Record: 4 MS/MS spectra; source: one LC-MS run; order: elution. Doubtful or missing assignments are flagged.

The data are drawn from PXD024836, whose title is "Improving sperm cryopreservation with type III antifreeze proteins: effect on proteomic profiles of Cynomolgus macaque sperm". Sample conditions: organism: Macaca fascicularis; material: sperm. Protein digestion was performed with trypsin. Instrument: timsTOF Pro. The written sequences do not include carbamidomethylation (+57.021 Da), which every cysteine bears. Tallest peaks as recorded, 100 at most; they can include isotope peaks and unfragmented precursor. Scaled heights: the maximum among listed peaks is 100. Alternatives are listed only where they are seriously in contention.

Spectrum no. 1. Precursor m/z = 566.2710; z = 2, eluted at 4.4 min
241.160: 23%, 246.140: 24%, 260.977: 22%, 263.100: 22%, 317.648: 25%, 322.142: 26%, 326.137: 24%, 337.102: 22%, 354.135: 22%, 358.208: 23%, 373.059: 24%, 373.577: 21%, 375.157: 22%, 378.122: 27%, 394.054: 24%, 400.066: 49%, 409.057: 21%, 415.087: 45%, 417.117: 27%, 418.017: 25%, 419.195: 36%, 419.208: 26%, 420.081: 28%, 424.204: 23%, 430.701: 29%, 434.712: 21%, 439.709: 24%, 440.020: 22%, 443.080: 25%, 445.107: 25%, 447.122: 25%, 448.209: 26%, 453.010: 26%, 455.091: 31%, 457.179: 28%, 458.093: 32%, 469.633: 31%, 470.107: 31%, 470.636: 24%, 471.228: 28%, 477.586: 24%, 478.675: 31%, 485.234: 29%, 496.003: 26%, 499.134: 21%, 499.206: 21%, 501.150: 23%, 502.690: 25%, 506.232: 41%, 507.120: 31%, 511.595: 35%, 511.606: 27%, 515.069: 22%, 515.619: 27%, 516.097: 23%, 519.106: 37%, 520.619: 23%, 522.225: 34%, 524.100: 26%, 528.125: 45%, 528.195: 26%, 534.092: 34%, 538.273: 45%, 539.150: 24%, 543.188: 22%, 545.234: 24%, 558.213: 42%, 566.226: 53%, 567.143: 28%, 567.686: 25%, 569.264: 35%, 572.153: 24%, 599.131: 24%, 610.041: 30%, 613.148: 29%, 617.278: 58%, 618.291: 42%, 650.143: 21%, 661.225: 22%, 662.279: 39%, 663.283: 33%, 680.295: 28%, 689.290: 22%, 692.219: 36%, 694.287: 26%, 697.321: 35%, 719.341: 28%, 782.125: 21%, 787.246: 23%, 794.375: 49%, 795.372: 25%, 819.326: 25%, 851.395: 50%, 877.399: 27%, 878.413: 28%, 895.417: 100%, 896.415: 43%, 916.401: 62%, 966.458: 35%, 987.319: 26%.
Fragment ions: 916.401: y9, 794.375: b8, 895.417: b9 +T, 448.209: b9 2+, 966.458: b10 +A, 719.341: b7-H2O, 877.399: b9-H2O, 878.413: b9-NH3, 439.709: b9-NH3 2+, 795.372: b8 M+1, 896.415: b9 M+1
Best hit: SKPHSEAGTAF 50%

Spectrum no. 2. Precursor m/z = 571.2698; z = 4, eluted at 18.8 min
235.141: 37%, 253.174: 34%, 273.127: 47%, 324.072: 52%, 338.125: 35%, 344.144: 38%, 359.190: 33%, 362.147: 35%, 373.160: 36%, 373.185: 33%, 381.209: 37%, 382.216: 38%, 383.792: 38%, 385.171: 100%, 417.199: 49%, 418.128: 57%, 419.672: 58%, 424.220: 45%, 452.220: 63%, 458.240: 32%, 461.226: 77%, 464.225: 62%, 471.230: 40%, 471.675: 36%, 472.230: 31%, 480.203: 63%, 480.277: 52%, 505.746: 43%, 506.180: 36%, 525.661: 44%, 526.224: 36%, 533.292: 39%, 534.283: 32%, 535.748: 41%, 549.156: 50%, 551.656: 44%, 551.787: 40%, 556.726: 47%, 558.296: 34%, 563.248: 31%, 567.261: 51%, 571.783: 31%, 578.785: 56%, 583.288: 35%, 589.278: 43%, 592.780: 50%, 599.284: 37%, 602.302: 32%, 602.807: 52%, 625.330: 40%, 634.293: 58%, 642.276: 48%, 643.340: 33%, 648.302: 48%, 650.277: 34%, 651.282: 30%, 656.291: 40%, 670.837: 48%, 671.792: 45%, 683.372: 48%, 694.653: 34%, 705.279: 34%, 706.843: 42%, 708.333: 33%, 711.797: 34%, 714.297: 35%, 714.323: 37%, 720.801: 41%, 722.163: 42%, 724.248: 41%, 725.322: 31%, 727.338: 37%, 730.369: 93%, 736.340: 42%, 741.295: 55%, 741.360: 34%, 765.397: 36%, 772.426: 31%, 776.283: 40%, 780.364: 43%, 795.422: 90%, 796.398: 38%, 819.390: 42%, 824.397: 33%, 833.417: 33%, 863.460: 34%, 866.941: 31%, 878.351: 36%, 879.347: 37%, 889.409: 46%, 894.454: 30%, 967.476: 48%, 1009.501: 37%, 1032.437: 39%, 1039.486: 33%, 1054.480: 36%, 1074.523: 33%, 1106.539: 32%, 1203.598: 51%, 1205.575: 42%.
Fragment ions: 381.209: y3 +FSK, 480.277: y4 +V, 643.340: y5 +Y, 1009.501: y9, 1106.539: y10 +P, 1203.598: y11 +P, 602.302: y11 2+, 670.837: y12 2+ +H, 634.293: b17 3+, 625.330: y5-H2O, 833.417: y7-H2O, 730.369: y13-H2O 2+, 671.792: b12-NH3 2+, 602.807: y11 2+ M+1
Best hit: SLCEQVSHHPPSAAHYVFSK with an M+1 precursor 65%

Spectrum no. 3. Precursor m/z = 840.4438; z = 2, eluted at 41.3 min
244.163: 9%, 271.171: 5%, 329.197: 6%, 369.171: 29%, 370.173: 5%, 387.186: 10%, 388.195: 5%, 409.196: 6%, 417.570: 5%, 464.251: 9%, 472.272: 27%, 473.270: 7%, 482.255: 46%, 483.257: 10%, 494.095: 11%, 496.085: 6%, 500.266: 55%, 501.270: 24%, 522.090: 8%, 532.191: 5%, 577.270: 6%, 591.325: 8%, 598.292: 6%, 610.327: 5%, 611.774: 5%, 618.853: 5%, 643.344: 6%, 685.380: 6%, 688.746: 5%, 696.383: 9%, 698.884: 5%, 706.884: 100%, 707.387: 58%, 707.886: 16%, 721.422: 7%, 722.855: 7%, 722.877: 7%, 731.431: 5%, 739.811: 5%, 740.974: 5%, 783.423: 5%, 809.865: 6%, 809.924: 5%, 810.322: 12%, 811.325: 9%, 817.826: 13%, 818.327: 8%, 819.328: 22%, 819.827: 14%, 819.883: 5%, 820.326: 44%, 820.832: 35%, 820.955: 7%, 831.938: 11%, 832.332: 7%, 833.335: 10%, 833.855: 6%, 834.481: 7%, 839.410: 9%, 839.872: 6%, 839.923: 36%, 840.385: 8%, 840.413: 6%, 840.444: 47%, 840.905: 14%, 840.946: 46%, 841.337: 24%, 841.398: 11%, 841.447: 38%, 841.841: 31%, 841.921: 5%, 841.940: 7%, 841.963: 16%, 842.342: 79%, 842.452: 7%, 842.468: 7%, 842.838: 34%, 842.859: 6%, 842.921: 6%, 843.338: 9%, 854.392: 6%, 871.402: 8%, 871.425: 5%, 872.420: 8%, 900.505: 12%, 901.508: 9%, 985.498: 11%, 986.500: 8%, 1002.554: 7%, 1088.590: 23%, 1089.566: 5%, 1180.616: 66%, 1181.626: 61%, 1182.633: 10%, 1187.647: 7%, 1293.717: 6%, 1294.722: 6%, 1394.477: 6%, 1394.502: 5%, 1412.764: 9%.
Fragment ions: 598.292: y5, 871.425: y8 +TTA, 1180.616: y11 +PVI, 1293.717: y12 +L, 387.186: b4, 500.266: b5 +L, 696.383: b7 +PV, 610.327: b12 2+, 854.392: y8-NH3, 369.171: b4-H2O, 482.255: b5-H2O, 472.272: a5, 831.938: prec-NH3 2+, 840.444: prec 2+, 370.173: b4-H2O M+1, 483.257: b5-H2O M+1, 501.270: b5 M+1, 840.946: prec 2+ M+1, 841.447: prec 2+ M+2, 1181.626: y11 M+1, 1182.633: y11 M+2, 1294.722: y12 M+1
Best hit: SPTTLPVITTAHISQN 99%
Monoisotopic mass: 1678.8890 Da; Matched intensity: 35%; Stretches of unproven order: S1-T4, P6-V7, T9-A11, I13-N16

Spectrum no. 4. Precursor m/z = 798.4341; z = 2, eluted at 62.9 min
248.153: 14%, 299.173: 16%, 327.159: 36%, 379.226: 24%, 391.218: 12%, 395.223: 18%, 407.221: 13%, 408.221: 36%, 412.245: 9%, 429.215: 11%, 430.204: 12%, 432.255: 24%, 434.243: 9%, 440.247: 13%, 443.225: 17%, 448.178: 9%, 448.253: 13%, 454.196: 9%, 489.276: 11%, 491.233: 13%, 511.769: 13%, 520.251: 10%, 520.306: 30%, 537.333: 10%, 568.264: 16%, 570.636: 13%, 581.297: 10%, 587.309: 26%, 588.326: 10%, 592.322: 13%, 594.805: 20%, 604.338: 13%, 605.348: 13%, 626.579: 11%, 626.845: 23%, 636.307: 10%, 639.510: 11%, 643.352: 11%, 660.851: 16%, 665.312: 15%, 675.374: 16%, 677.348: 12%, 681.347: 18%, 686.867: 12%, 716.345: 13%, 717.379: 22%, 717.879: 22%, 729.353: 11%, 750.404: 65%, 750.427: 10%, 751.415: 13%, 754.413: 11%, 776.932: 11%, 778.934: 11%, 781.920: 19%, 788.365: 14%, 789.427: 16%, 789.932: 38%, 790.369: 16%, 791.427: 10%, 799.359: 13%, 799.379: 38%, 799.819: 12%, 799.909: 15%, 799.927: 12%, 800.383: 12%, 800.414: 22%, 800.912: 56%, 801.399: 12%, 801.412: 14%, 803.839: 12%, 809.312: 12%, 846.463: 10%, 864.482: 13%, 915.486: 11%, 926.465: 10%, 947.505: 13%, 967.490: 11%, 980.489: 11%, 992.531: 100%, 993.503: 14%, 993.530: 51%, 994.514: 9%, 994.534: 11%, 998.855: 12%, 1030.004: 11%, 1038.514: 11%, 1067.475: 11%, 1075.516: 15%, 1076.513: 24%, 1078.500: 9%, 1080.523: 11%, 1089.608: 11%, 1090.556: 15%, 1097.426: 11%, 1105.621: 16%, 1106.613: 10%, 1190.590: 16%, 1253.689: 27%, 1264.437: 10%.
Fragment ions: 248.153: y2 +TK, 395.223: y3 +F, 750.404: y6 +NQI, 432.255: y7 2+ +I, 992.531: y8 +E, 1105.621: y9 +I, 626.845: y10 2+ +F, 604.338: b5, 846.463: b7 +EI, 754.413: y12-NH3 2+, 327.159: b3-NH3, 587.309: b5-NH3, 716.345: b6-NH3, 592.322: b10-H2O 2+, 789.427: prec-H2O 2+, 789.932: prec-NH3 2+, 993.530: y8 M+1, 994.534: y8 M+2
Best hit: AK[+43.0058]TFIEINQIFTK 85%
Monoisotopic mass: 1594.8719 Da; Matched intensity: 30%; Stretches of unproven order: A1-T3, N8-I10, T12-K13